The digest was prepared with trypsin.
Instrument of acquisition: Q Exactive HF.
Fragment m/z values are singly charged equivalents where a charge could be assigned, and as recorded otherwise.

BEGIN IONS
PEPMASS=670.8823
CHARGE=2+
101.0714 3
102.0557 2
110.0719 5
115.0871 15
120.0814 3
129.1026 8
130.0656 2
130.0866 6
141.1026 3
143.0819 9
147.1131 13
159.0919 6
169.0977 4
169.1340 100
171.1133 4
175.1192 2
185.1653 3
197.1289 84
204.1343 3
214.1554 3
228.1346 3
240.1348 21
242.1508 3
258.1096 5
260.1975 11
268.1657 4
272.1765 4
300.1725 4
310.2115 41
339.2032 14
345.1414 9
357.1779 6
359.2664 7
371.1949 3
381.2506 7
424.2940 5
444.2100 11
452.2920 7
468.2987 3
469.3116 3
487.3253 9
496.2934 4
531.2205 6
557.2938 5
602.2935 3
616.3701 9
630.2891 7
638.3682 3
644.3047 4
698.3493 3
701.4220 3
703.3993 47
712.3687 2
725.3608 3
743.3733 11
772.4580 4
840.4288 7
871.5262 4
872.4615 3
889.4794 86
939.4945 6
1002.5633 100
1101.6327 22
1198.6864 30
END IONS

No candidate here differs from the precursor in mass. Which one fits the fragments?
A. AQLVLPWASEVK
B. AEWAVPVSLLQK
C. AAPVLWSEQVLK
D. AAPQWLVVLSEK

C fits best.

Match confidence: very high
Assigned peaks:
- 101.0714: immonium Q
- 102.0557: immonium E
- 115.0871: a2
- 129.1026: y1-H2O
- 130.0866: y1-NH3
- 141.1026: internal AP-CO
- 143.0819: b2
- 147.1131: y1
- 159.0919: immonium W
- 169.0977: internal AP
- 169.1340: internal PV-CO
- 197.1289: internal PV
- 228.1346: internal QV
- 240.1348: b3
- 258.1096: internal EQ
- 260.1975: y2
- 268.1657: internal APV
- 272.1765: internal LW-CO
- 300.1725: internal LW
- 310.2115: internal PVL
- 339.2032: b4
- 345.1414: internal SEQ
- 357.1779: internal EQV
- 359.2664: y3
- 381.2506: internal APVL
- 424.2940: a5
- 444.2100: internal SEQV
- 452.2920: b5
- 469.3116: y4-H2O
- 487.3253: y4
- 496.2934: internal PVLW
- 531.2205: internal WSEQ
- 616.3701: y5
- 638.3682: b6
- 703.3993: y6
- 712.3687: internal PVLWSE
- 872.4615: y7-NH3
- 889.4794: y7
- 1002.5633: y8
- 1101.6327: y9
- 1198.6864: y10